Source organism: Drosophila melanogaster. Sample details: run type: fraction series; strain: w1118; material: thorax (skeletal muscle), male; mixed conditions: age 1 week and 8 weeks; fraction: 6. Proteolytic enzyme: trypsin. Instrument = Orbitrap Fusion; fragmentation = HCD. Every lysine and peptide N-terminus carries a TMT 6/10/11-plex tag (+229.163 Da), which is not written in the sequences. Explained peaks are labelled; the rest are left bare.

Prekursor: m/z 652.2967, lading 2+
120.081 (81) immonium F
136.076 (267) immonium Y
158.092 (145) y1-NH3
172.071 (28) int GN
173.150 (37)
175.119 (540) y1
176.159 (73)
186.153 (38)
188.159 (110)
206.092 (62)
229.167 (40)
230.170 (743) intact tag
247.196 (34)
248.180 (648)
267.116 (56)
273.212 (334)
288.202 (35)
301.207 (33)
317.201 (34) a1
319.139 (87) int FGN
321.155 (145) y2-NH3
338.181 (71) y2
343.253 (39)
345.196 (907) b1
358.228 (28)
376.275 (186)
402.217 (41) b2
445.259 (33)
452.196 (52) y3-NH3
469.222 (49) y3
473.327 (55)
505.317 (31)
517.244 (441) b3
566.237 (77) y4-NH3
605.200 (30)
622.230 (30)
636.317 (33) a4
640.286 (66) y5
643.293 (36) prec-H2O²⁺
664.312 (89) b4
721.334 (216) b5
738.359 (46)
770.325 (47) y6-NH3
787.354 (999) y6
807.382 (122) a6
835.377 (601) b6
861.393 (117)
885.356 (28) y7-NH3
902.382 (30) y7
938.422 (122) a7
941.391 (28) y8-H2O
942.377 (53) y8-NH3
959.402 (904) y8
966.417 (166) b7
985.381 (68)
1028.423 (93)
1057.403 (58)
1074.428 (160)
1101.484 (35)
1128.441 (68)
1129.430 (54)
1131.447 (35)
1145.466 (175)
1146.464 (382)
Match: DGDFGNMYR (prob. 0.90)
Modified residues: only the fixed ones | Elemental formula: C53[13C]4H83N14[15N]O18S | Precursor error: -5.9 ppm | Cleavages seen: 8 of 8 | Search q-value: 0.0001 | Protein match: Serpin, putative (Spn43Ab, Q9U5W8) | Location: 315-323 | Precursor neutral mass: 1302.579 Da